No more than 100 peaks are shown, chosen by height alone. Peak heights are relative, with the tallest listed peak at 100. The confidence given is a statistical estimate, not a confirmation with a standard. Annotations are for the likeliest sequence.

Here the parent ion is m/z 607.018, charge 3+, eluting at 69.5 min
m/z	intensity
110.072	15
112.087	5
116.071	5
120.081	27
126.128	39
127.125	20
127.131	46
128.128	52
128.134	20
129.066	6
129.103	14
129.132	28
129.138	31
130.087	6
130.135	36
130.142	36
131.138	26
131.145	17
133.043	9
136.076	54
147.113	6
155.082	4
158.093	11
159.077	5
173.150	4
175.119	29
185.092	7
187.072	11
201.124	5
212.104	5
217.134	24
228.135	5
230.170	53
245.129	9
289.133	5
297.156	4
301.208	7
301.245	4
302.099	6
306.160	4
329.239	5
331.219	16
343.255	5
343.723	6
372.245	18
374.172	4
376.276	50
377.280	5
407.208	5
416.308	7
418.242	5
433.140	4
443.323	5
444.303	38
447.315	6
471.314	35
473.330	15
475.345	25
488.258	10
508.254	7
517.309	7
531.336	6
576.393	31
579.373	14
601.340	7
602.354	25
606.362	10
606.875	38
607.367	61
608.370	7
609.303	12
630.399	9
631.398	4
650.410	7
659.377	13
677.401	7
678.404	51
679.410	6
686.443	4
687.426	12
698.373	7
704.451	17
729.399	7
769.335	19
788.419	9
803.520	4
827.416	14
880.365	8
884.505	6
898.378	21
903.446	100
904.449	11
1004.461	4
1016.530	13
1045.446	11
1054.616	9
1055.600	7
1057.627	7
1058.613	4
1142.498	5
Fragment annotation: 376.276 y1+ +K[+229.1629] | 475.345 y2+ +V | 576.393 y3+ +T | 704.451 y4+ +Q | 803.520 y5+ +V | 301.208 b1+ +[+229.1629]-A | 372.245 b2+ +A | 471.314 b3+ +V | 602.354 b4+ +M | 659.377 b5+ +G | 788.419 b6+ +E | 903.446 b7+ +D | 1016.530 b8+ +I | 686.443 y4-H2O+ | 687.426 y4-NH3+ | 343.723 y4-H2O++ | 443.323 a3+ | 601.340 precursor-NH3+++ | 302.099 internal-GED | 433.140 internal-MGED | 230.170 tag ion | 126.128 tag reporter | 127.125 tag reporter | 127.131 tag reporter | 128.128 tag reporter | 128.134 tag reporter | 129.132 tag reporter | 129.138 tag reporter | 130.135 tag reporter | 130.142 tag reporter | 131.138 tag reporter | 131.145 tag reporter | 377.280 y1+ isotope | 904.449 b7+ isotope
Top hit: [+229.1629]-AAVMGEDIVQTVK[+229.1629]
Match confidence: 0.99
PTMs: a TMT 6/10/11-plex tag on the N-terminus and a TMT 6/10/11-plex tag on K13
Elemental formula: C74[13C]8H141N17[15N]2O24S
Bond coverage: 12 of 12
Measured neutral mass: 1818.032 Da

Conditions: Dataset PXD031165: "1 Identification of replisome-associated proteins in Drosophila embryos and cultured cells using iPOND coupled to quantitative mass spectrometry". Organism of origin: Drosophila melanogaster. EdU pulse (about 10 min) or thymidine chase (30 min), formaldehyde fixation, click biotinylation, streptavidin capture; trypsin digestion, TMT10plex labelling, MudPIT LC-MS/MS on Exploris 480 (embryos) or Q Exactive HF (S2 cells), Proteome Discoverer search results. Recorded for this sample: extract: iPOND streptavidin pull-down of EdU-labelled nascent chromatin; multiplexed conditions: EdU pulse and thymidine chase replicates. The digest was prepared with trypsin. Peptide fragmentation: HCD.